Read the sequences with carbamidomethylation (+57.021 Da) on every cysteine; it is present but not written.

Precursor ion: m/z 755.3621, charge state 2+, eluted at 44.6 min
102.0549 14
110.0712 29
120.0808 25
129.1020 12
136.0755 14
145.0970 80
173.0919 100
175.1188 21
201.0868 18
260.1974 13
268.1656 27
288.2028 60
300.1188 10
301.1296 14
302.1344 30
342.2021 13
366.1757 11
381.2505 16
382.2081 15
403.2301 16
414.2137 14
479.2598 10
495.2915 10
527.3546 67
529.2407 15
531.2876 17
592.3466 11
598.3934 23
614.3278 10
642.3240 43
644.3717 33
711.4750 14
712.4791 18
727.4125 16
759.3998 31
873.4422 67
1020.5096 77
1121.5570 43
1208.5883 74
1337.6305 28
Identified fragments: y1 +R = 175.12 | y2 +L = 288.20 | y3 +D = 403.23 | y4 +Q = 531.29 | y5 +L = 644.37 | y6 +D = 759.40 | y7 +N = 873.44 | y8 +F = 1020.51 | y9 +T = 1121.56 | y10 +S = 1208.59 | y11 +Q(+0.98) = 1337.63 | b2 +TA = 173.09 | b3 +Q(+0.98) = 302.13 | a2 = 145.10 | internal-AQ(+0.98) = 201.09 | imm. F = 120.08
Candidate peptides:
#1 TAQ(+0.98)STFNDLQDLR | very high, 99%
Mods: deamidation on Q3
Theoretical neutral mass: 1508.7107 Da
Precursor mass error: -0.7 ppm
Explained intensity: 62%
Backbone bonds with an ion: 11 of 12
Measured neutral mass: 1508.710 Da
Residues whose order the peaks leave open: T1-A2

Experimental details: In terms of species, the sample is from Homo sapiens. Sample conditions: clinical group: histologically normal; time: adult; material: liver; extract: basic reversed-phase peptide fractionation; method: basic reversed-phase fractionation, LTQ Orbitrap Velos; fraction: 23. Fragmentation used: HCD.